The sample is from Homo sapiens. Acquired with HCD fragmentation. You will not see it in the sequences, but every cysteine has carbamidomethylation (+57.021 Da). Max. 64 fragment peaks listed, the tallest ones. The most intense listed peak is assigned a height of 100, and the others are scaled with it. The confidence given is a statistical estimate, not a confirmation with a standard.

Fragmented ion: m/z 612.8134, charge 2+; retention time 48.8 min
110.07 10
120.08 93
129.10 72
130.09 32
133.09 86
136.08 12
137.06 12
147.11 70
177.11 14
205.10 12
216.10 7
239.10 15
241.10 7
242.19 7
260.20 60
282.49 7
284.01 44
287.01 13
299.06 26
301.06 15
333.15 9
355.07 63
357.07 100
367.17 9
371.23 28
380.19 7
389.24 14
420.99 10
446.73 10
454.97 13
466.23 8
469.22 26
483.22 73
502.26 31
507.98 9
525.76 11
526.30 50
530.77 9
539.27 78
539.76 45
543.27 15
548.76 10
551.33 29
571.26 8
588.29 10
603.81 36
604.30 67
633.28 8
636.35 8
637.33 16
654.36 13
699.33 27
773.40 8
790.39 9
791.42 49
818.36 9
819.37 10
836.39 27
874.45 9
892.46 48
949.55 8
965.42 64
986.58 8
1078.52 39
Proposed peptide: FGQTHQHELK
P(correct): 0.99
Mods: none
Molecular formula: C54H81N17O16
Error: +6.1 ppm
Backbone bonds with an ion: 9 of 9
Taxon: Homo sapiens
Neutral mass: 1223.612 Da
Explained peaks: y1 (147.11); y2 (260.20); y3 (389.24); y4 (526.30); y5 (654.36); y6 (791.42); y7 (892.46); y7(2+) (446.73); y9(2+) (539.27); b2 (205.10); b3 (333.15); b5 (571.26); b6 (699.33); b7 (836.39); b8 (965.42); b8(2+) (483.22); b9 (1078.52); b9(2+) (539.76); y1-H2O (129.10); y1-NH3 (130.09); y2-H2O (242.19); y3-H2O (371.23); y5-H2O (636.35); y5-NH3 (637.33); y6-H2O (773.40); y7-H2O (874.45); y8-NH3(2+) (502.26); y9-NH3(2+) (530.77); b7-H2O (818.36); b7-NH3 (819.37); a5 (543.27); precursor-H2O(2+) (603.81); precursor-NH3(2+) (604.30); internal QTH (367.17); internal HEL (380.19); imm(H) (110.07); imm(F) (120.08)